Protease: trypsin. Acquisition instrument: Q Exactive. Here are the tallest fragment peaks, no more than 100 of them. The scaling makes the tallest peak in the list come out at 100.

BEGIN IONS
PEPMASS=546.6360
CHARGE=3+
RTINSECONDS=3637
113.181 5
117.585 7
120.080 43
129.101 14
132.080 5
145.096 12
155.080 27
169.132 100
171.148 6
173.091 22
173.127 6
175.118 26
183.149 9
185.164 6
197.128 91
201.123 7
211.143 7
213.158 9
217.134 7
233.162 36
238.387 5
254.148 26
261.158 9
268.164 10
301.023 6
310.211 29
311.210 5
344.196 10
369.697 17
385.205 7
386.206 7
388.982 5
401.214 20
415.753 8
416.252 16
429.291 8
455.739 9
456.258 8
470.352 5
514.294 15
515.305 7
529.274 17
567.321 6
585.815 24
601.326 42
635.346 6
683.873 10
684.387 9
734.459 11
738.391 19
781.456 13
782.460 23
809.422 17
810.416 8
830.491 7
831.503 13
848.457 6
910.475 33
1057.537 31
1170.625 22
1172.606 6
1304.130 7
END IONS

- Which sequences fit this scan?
  ATVPVLFTAHSLPER, 99%

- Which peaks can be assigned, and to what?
  120.080	immonium F
145.096	a2
155.080	b2-H2O
169.132	internal-VP-CO
173.091	b2
173.127	internal-TV-CO
175.118	y1
183.149	internal-LP-CO
185.164	internal-VL-CO
197.128	internal-VP
201.123	internal-TV
211.143	internal-LP
213.158	internal-VL
233.162	internal-LF-CO
254.148	b3-H2O
261.158	internal-LF
310.211	internal-PVL
369.697	y6^2+
401.214	y3
455.739	y8^2+
514.294	y4
529.274	y9^2+
585.815	y10^2+
601.326	y5
635.346	y11^2+
683.873	y12^2+
738.391	y6
809.422	y7
910.475	y8
1057.537	y9
1170.625	y10

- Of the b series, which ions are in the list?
  b2.